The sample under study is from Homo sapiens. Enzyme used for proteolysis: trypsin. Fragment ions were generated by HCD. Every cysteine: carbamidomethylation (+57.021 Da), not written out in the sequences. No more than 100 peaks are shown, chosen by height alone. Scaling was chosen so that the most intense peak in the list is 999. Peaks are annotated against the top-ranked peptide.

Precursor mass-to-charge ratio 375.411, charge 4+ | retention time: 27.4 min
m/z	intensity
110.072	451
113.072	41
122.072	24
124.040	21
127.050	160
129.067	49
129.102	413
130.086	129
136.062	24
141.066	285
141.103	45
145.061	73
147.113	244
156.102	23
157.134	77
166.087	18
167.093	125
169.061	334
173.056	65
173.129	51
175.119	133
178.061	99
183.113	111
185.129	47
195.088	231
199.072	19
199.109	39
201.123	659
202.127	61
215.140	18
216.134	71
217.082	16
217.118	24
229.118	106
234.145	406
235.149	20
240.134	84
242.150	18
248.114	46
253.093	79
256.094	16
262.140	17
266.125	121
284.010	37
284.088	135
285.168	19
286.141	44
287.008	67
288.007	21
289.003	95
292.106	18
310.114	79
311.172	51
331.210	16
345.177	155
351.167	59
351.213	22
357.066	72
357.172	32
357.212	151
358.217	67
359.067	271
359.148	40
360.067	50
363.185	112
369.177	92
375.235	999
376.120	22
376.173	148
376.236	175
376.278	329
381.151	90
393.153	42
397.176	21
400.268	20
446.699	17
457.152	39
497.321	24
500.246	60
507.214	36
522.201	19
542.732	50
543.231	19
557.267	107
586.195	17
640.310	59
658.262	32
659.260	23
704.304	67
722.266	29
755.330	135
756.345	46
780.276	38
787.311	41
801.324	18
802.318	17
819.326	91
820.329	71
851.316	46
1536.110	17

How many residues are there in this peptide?
14 amino acid residues.

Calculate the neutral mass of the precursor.
It comes to 1497.615 Da, via (m/z − 1.00728) × 4.

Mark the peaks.
imm H = 110.072, y1-H2O = 129.102, y1-NH3 = 130.086, y1 = 147.113, b2-H2O = 169.061, y2-H2O = 216.134, y2-NH3 = 217.118, y2 = 234.145, y2+i = 235.149, internal LAG = 242.150, internal AGH = 266.125, b3-H2O = 284.088, internal GDL = 286.141, internal GHD = 310.114, y3-H2O = 345.177, y3 = 363.185, internal AGHD = 381.151, b4-H2O = 397.176, internal GHDM(+15.99) = 457.152, y4 = 500.246, y9²⁺ = 507.214, y10²⁺ = 542.732, y10²⁺+i = 543.231, y5 = 557.267, y6-CH4SO = 640.310, y6 = 704.304, y7-CH4SO = 755.330, y7-H2O = 801.324, y7 = 819.326, y7+i = 820.329

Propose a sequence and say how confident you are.
EGDLAGHDM(+15.99)GHESK
Assignment confidence: confident
Other possibilities: n/a

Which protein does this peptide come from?
Dachshund homolog 1 (DACH1, Q9UI36), residues 556 to 569.

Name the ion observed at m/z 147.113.
That's y1 at m/z 147.113, in other words the last residue (K), charge 1+.

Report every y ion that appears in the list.
y1, y2, y3, y4, y5, y6, y7, y9 and y10.